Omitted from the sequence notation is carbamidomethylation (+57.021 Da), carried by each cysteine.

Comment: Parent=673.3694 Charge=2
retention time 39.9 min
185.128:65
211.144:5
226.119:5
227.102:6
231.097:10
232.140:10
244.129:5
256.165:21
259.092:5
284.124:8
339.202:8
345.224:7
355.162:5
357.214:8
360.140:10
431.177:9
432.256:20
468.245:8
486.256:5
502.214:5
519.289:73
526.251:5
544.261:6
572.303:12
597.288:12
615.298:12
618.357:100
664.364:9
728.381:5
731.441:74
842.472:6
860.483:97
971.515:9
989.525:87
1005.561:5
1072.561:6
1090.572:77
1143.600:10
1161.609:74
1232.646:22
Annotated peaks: y2 232.140, y3 345.224, y4 432.256, y5 519.289, y6 618.357, y7 731.441, y8 860.483, y9 989.525, y10 1090.572, y11 1161.609, y12 1232.646, b2 185.128, b3 256.165, b4 357.214, b5 486.256, b6 615.298, b7 728.381, y8-18 842.472, y9-18 971.515, y10-18 1072.561, y11-18 1143.600, y11-18^2 572.303, b4-18 339.202, b5-18 468.245, b6-18 597.288, prec-18^2 664.364, internal AAT-18 226.119, internal TE 231.097, internal AAT 244.129, internal EE 259.092, internal TEE 360.140, internal ATEE 431.177
Suggested sequence: LAATEEIVSSLGR (high, 99%)
Mods: none
Molecular formula: C57H100N16O21
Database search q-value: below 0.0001
Taxon: Chaetomium thermophilum
Precursor neutral mass: 1344.724 Da
Residues the ladder does not order: G12-R13

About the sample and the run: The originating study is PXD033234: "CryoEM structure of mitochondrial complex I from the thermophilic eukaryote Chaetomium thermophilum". This sample is of Thermochaetoides thermophila origin. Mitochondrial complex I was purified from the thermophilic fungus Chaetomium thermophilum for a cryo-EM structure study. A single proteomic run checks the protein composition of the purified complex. Peptides were generated by digestion with trypsin. Acquisition details: instrument Orbitrap Fusion Lumos, fragmentation HCD.